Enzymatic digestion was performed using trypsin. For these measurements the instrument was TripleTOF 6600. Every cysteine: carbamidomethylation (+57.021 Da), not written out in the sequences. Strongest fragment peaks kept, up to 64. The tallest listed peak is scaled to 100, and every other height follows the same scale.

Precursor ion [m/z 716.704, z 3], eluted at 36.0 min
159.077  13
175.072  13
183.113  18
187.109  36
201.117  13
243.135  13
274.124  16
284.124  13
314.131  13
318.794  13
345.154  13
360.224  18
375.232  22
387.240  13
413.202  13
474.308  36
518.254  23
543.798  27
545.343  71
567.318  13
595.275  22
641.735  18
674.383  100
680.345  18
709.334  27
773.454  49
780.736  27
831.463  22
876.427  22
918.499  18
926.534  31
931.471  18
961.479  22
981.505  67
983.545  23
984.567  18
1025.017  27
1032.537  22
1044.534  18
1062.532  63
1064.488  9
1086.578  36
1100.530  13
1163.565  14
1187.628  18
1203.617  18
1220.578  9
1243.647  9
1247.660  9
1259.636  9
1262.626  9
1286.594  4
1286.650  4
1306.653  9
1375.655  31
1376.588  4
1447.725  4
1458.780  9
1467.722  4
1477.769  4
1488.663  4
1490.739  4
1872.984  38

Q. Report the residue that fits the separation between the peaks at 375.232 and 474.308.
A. Difference 99.076, in line with valine (V) (residue mass 99.068).

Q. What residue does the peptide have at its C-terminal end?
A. Arginine, i.e. R.

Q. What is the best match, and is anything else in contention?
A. VSPTYHLYTPSEVEAVISR
Probability correct: 99%

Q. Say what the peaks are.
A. {"b2": 187.109, "y3": 375.232, "internal-PSEV": 413.202, "y4": 474.308, "y10^2": 543.798, "y5": 545.343, "y6": 674.383, "y7": 773.454, "b8": 961.479, "y17^2": 981.505, "y18^2": 1025.017, "b9-H2O": 1044.534, "b9": 1062.532, "y10": 1086.578, "y11": 1187.628, "b12": 1375.655}